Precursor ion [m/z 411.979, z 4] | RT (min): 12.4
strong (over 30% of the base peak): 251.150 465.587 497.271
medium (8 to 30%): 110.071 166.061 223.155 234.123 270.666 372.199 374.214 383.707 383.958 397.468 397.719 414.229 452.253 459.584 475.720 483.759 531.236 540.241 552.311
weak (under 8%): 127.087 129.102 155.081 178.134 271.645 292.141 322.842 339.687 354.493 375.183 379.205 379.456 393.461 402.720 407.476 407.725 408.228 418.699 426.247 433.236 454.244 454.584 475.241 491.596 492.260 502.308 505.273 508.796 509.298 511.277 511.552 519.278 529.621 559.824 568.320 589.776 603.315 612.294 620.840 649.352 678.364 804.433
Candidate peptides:
1. LHPGHSLVSNTKQAR - 0.99
Mods: none
Chemical formula: C70H117N25O21
Monoisotopic mass: 1643.8856 Da
Backbone bonds with an ion: 10 of 14
Fragment assignments: [(465.587, "y13+++"), (251.150, "b2"), (414.229, "y11+++"), (552.311, "y10++"), (383.707, "y14++++"), (452.253, "y8++"), (110.071, "imm(H)"), (374.214, "y3"), (223.155, "a2"), (383.958, "y14++++ isotope"), (509.298, "y9++ isotope"), (508.796, "y9++"), (127.087, "int(PG-CO)"), (402.720, "y7++"), (649.352, "y12++"), (407.476, "precursor-H2O++++"), (433.236, "y12+++"), (620.840, "y11++"), (407.725, "precursor-NH3++++"), (804.433, "y7"), (511.277, "y14+++"), (502.308, "y4"), (155.081, "int(PG)"), (292.141, "int(HPG)"), (271.645, "b5++")]

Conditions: Conditions of this sample: run type: standard. The method of fragmentation was HCD. Sample: chemically synthesised peptides.